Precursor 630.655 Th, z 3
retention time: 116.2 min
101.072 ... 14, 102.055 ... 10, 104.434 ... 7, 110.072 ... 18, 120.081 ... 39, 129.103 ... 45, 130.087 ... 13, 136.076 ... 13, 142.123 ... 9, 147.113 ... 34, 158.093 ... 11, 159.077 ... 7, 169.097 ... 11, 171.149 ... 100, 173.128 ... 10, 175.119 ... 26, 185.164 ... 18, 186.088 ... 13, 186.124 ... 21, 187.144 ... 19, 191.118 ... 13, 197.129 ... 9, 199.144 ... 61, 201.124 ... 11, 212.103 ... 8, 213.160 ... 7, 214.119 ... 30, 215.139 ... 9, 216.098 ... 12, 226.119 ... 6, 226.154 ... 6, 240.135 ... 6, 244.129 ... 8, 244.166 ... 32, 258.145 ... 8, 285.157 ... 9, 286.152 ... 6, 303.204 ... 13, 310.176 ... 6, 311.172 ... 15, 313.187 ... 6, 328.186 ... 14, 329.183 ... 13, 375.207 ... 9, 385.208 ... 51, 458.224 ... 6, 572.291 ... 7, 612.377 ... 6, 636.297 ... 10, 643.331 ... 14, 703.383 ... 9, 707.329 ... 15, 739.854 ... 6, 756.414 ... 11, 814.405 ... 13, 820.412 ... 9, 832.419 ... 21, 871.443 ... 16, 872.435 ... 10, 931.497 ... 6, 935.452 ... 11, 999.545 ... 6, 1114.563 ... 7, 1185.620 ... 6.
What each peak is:
m/z 175.12: y1 +R
m/z 636.30: y4 +WM[Oxidation]Q
m/z 707.33: y5 +A
m/z 820.41: y6 +I
m/z 935.45: y7 +D
m/z 739.85: y13^2
m/z 199.14: b2 +VV
m/z 158.09: y1-17
m/z 286.15: y2-17
m/z 572.29: y4-64
m/z 643.33: y5-64
m/z 756.41: y6-64
m/z 871.44: y7-64
m/z 999.55: y8-64
m/z 1114.56: y9-64
m/z 171.15: a2
m/z 285.16: internal VNA
m/z 313.19: internal VVN
m/z 101.07: Q immonium
Putative IDs:
1) VVVNAGTADKDIAWM[Oxidation]QR, probability 0.90
Modified residues: oxidation on M15; Molecular formula: C81H132N24O26S; Monoisotopic mass: 1888.9465 Da; Matched intensity: 35%; Bond coverage: 7 of 16; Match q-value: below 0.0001; Organism: Bordetella bronchiseptica; Order not fixed by the main ion series: V3-N4, A5-K10, W14-Q16

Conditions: Material from Bordetella bronchiseptica was analysed. Sample conditions: material: cells; medium: Stainer-Scholte medium. Peptides were generated by digestion with trypsin. Data were collected on Q Exactive.